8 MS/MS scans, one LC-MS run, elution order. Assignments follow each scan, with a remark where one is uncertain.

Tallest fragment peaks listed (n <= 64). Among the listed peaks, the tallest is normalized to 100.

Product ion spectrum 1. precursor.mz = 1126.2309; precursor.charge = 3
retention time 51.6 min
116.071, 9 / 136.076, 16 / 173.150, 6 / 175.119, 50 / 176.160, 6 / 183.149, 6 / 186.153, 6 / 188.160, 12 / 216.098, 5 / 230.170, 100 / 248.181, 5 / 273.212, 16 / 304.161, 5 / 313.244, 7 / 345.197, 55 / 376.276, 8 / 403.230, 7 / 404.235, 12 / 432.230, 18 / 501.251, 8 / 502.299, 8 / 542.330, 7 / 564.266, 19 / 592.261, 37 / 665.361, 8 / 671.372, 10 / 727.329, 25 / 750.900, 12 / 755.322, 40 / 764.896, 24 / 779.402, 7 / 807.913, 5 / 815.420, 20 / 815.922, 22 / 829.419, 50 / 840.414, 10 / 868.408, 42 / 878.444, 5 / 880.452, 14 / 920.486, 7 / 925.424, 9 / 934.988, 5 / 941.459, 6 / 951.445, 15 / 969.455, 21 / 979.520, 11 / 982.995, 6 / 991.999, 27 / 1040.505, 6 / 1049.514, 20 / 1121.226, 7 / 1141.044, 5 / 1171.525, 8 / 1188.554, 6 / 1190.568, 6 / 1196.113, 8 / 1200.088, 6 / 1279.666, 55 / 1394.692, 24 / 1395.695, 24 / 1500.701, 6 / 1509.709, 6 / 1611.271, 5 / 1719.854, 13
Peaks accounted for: 230.170 -> cleaved tag; 1279.666 -> y12+; 345.197 -> b1+; 829.419 -> b9++; 175.119 -> y1+; 868.408 -> b5+; 755.322 -> b4+; 592.261 -> b3+; 991.999 -> b12++; 727.329 -> a4+; 764.896 -> b8++; 1395.695 -> y13+ iso1; 1394.692 -> y13+; 969.455 -> b6+; 1049.514 -> b13++; 564.266 -> a3+; 432.230 -> b2+; 136.076 -> Y immonium; 951.445 -> b6-H2O+; 880.452 -> y7+; 1719.854 -> y16+; 404.235 -> a2+; 979.520 -> y8+; 840.414 -> a5+; 1171.525 -> b7+; 665.361 -> y5+; 502.299 -> y4+; 1196.113 -> y19-NH3++; 403.230 -> y3+; 779.402 -> y6+; 941.459 -> a6+; 1509.709 -> y14+; 982.995 -> b12-H2O++; 1040.505 -> b13-H2O++; 216.098 -> TN internal; 1141.044 -> b16-H2O++; 304.161 -> y2+
Leading candidate: (tmt)-DSC(cam)YLTW(ox)K(tmt)EPLDDGGSVVTNYVVER
Estimated probability: 90%
PTMs: a TMT 6/10/11-plex tag on the N-terminus, carbamidomethylation on C3, oxidation on W7 and a TMT 6/10/11-plex tag on K8; Chemical formula: C143[13C]8H232N34[15N]2O49S; From protein: Titin (Ttn, A2ASS6); Measured neutral mass: 3375.671 Da

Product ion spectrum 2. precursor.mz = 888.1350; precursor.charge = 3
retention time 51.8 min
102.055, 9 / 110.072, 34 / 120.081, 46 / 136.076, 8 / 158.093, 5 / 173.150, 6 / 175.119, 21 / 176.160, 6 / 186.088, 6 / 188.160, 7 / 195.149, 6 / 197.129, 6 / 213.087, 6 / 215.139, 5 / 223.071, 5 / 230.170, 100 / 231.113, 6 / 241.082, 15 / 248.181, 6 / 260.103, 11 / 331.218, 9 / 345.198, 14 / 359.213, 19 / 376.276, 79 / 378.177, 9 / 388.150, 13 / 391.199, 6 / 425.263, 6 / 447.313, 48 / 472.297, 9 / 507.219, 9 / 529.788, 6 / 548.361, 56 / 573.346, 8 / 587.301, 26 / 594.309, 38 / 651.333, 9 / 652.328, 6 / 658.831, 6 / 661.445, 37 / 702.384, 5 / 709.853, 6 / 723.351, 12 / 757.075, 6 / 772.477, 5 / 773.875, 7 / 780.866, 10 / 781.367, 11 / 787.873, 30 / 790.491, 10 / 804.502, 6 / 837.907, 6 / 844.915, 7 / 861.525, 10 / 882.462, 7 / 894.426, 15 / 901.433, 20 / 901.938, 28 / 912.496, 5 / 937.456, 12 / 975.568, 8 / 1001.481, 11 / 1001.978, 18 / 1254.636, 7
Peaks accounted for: none
Leading candidate: no confident match
Measured neutral mass: 2661.383 Da

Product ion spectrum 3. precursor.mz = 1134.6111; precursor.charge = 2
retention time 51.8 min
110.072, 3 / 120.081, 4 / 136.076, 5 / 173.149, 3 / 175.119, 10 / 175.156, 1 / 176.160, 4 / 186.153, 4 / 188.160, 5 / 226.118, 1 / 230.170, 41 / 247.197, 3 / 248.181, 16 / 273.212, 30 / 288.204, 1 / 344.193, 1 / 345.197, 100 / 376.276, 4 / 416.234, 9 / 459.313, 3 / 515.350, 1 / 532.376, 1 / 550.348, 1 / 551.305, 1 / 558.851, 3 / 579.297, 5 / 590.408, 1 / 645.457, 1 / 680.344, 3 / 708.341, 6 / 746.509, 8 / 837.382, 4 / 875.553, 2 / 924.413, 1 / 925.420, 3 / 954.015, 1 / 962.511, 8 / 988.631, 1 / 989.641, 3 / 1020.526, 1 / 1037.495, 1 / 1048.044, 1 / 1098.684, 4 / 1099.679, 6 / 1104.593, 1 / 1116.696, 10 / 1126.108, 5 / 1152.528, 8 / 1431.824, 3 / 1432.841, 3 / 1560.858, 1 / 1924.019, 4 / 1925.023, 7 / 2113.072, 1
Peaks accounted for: 345.197 -> b1+; 230.170 -> cleaved tag; 175.119 -> y1+; 1116.696 -> y7+; 416.234 -> b2+; 1152.528 -> b8+; 962.511 -> y14++; 746.509 -> y4+; 1925.023 -> y14+ iso1; 1099.679 -> y7-NH3+; 708.341 -> b4+; 579.297 -> b3+; 1126.108 -> precursor-NH3++; 136.076 -> Y immonium; 837.382 -> b5+; 1098.684 -> y7-H2O+; 1924.019 -> y14+; 558.851 -> y7++; 680.344 -> a4+; 1431.824 -> y10+; 875.553 -> y5+; 515.350 -> y2-NH3+; 645.457 -> y3+; 532.376 -> y2+; 924.413 -> b6+; 1560.858 -> y11+; 551.305 -> a3+; 954.015 -> y14-NH3++; 1037.495 -> b7+; 988.631 -> y6+
Leading candidate: (tmt)-N(deam)AYEESLDQLETLK(tmt)R
Estimated probability: 99%
PTMs: a TMT 6/10/11-plex tag on the N-terminus, deamidation on N1 and a TMT 6/10/11-plex tag on K14; Chemical formula: C93[13C]8H164N22[15N]2O34; Measured neutral mass: 2267.208 Da

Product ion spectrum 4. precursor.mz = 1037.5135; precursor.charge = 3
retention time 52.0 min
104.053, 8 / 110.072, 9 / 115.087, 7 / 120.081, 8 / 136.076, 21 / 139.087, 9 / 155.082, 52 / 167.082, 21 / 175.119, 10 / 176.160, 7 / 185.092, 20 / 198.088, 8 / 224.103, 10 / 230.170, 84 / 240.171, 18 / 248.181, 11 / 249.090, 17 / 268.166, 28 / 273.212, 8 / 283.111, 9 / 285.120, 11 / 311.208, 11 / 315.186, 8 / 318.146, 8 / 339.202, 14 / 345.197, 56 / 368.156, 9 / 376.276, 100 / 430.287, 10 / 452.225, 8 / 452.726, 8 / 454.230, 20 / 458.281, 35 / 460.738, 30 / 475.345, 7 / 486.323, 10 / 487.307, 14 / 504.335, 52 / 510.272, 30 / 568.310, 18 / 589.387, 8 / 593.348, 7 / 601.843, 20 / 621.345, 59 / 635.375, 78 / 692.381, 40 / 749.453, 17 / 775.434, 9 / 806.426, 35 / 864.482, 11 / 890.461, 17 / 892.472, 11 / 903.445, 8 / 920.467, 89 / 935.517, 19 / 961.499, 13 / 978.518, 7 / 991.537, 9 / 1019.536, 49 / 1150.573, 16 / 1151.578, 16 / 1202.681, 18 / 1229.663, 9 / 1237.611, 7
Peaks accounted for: 376.276 -> y1+; 920.467 -> b6+; 230.170 -> cleaved tag; 635.375 -> y3+; 621.345 -> b3+; 345.197 -> b1+; 504.335 -> y2+; 1019.536 -> b7+; 692.381 -> b4+; 458.281 -> b2+; 806.426 -> b5+; 136.076 -> Y immonium; 1151.578 -> b8+ iso1; 1150.573 -> b8+; 487.307 -> y2-NH3+; 892.472 -> a6+; 430.287 -> a2+; 486.323 -> y2-H2O+; 991.537 -> a7+; 903.445 -> b6-NH3+; 318.146 -> VMS internal; 104.053 -> M immonium; 1237.611 -> b9+; 593.348 -> a3+
Leading candidate: (tmt)-DLYANNVMSGGTTMYP(ox)GIADRMQK(tmt) at M+3
Estimated probability: 50%
Other candidates: (tmt)-DLYANNVMSGGTTM(ox)YPGIADRMQK(tmt) at M+3 - 30%; (tmt)-DLYANNVMSGGTTM(ox)YPGIADRMQ(deam)K(tmt) at M+2 - 10%
From protein: Actin, alpha skeletal muscle (Acta1, P68134); Measured neutral mass: 3109.519 Da (M+3 peak)

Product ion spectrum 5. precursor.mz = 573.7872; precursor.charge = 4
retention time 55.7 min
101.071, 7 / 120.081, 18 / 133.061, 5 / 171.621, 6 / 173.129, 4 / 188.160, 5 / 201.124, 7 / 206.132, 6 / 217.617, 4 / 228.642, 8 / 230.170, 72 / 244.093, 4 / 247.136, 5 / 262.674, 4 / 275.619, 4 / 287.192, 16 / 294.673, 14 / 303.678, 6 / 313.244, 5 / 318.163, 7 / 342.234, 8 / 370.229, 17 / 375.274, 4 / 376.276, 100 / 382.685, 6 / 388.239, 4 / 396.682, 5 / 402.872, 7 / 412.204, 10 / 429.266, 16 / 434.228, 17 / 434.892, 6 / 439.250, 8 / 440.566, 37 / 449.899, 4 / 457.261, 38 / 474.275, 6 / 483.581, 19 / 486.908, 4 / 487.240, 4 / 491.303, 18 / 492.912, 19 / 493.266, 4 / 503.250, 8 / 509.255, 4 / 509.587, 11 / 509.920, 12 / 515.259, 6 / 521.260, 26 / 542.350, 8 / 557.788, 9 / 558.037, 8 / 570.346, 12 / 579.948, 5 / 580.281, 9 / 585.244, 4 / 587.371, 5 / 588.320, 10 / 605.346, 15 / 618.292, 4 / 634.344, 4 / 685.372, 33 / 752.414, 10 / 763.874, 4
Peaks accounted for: 376.276 -> y1+; 230.170 -> cleaved tag; 457.261 -> b3-CH4SO+; 685.372 -> b5-CH4SO+; 521.260 -> b3+; 120.081 -> F immonium; 491.303 -> y2+; 434.228 -> b2+; 370.229 -> b2-CH4SO+; 287.192 -> b1+; 605.346 -> y3+; 570.346 -> b4-CH4SO+; 752.414 -> y4+; 588.320 -> y3-NH3+; 557.788 -> precursor-CH4SO++++; 558.037 -> precursor-CH4SO++++ iso1; 503.250 -> b3-H2O+; 101.071 -> Q immonium; 474.275 -> y2-NH3+; 634.344 -> b4+; 493.266 -> a3+; 763.874 -> y11-NH3++
Leading candidate: (tmt)-GM(ox)SIDQALAQLEFNDK(tmt) with a calcium ion in place of two protons (+37.947 Da); the site is not settled
Estimated probability: 90%
From protein: Large ribosomal subunit protein uL22m (Mrpl22, Q8BU88); Measured neutral mass: 2291.120 Da

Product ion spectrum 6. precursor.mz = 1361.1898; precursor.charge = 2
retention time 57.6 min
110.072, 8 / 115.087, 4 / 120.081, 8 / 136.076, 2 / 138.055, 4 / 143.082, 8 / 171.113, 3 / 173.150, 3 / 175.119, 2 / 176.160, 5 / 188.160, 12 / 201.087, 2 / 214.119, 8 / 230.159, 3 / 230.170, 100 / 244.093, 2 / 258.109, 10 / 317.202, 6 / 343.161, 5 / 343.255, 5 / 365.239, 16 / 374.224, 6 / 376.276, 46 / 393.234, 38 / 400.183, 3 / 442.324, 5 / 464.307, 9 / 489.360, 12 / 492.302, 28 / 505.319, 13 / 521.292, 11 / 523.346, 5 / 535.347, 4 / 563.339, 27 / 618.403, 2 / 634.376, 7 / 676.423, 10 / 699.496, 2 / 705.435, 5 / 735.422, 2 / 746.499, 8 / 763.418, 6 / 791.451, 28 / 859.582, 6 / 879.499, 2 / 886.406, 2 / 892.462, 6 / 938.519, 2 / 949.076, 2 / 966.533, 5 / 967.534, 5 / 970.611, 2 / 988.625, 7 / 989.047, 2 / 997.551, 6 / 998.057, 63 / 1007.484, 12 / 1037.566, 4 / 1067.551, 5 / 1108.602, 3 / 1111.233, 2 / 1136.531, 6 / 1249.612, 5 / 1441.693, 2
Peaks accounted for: 230.170 -> cleaved tag; 376.276 -> y1+; 393.234 -> b1+; 791.451 -> b5+; 492.302 -> b2+; 563.339 -> b3+; 365.239 -> a1+; 505.319 -> y2+; 676.423 -> b4+; 464.307 -> a2+; 120.081 -> F immonium; 143.082 -> AA internal; 967.534 -> y7+ iso1; 966.533 -> y7+; 705.435 -> y4+; 115.087 -> AA-CO internal; 535.347 -> a3+; 1037.566 -> y8+; 1108.602 -> y9+; 171.113 -> VA internal; 1441.693 -> b10+; 136.076 -> Y immonium; 244.093 -> EN internal; 618.403 -> y3+; 879.499 -> y6+; 938.519 -> b6+
Leading candidate: (tmt)-YVALDFENEMATAASSSSLEK(tmt)
Estimated probability: 99%
PTMs: a TMT 6/10/11-plex tag on the N-terminus and a TMT 6/10/11-plex tag on K21; Chemical formula: C113[13C]8H191N25[15N]2O41S; Measured neutral mass: 2720.365 Da

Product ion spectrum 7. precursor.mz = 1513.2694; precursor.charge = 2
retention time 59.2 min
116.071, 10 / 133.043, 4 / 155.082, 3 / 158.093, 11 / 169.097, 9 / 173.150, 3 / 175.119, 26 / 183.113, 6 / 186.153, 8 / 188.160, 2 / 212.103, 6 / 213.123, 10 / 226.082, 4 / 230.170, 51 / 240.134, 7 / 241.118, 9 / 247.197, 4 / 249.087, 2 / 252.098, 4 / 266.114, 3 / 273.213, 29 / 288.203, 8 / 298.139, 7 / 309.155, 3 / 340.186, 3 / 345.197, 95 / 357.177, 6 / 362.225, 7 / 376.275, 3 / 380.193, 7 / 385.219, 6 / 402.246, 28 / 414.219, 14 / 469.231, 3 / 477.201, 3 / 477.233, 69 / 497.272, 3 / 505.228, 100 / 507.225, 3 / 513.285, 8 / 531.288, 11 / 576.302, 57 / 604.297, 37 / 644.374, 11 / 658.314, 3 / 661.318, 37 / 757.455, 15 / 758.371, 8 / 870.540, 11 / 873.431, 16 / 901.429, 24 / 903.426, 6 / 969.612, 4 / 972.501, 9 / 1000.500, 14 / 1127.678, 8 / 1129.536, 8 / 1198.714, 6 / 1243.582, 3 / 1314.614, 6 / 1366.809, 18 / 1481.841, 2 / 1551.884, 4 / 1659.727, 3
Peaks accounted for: 505.228 -> b2+; 345.197 -> b1+; 477.233 -> a2+; 576.302 -> a3+; 230.170 -> cleaved tag; 604.297 -> b3+; 661.318 -> b4+; 402.246 -> y3+; 175.119 -> y1+; 901.429 -> b6+; 1366.809 -> y13+; 873.431 -> a6+; 757.455 -> y6+; 1000.500 -> b7+; 531.288 -> y4+; 644.374 -> y5+; 158.093 -> y1-NH3+; 870.540 -> y7+; 213.123 -> PE(me)-CO internal; 972.501 -> a7+; 169.097 -> PA internal; 241.118 -> PE(me) internal; 1129.536 -> b8+; 1127.678 -> y10+; 288.203 -> y2+; 758.371 -> b5+; 240.134 -> PAA internal; 298.139 -> GPE(me) internal; 212.103 -> NP internal; 1198.714 -> y11+; 385.219 -> y3-NH3+; 1314.614 -> b10+; 357.177 -> LEN internal; 133.043 -> C(cam) immonium; 969.612 -> y8+; 1551.884 -> y15+; 1659.727 -> b13+; 340.186 -> PE(me)V internal; 155.082 -> GP internal; 1243.582 -> b9+; 469.231 -> PE(me)VE internal; 497.272 -> PAAGTV internal
Leading candidate: (tmt)-DC(cam)VGPE(me)VENAC(cam)ANPAAGTVILLENLR
Estimated probability: 90%
PTMs: a TMT 6/10/11-plex tag on the N-terminus, carbamidomethylation on C2, methylation on E6 and carbamidomethylation on C11; Chemical formula: C125[13C]4H214N35[15N]O43S2; From protein: Phosphoglycerate kinase 1 (Pgk1, P09411); Measured neutral mass: 3024.524 Da

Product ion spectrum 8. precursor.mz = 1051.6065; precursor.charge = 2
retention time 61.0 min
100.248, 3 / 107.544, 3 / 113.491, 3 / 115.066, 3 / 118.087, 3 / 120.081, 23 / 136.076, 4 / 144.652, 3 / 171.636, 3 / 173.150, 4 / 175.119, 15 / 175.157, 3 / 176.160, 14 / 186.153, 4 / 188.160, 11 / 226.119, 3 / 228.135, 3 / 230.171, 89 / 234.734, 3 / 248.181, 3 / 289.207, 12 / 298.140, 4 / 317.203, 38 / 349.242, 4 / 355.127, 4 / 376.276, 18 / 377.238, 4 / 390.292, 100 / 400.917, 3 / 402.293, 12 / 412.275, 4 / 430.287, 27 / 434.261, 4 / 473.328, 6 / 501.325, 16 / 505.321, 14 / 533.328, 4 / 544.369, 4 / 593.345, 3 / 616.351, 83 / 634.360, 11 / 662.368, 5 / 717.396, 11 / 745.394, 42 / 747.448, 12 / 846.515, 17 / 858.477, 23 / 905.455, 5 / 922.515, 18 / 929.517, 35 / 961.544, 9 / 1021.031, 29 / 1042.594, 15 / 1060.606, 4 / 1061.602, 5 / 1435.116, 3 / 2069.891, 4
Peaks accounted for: none
Leading candidate: no peptide assigned
Measured neutral mass: 2101.198 Da

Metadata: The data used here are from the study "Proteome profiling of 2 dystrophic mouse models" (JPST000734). This sample is of Mus musculus origin. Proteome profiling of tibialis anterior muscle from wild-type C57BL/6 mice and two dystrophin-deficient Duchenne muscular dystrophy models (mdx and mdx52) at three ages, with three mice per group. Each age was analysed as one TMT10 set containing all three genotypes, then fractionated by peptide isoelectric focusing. Sample details: strain: C57BL/6 background; material: tibialis anterior muscle; health: mixed: healthy and Duchenne muscular dystrophy models; multiplexed genotypes: wild type, mdx, mdx52 (3 mice each); fraction: IEF fraction 21. Protease for the digest: trypsin. The measurements used Q Exactive as the mass spectrometer and HCD for fragmentation.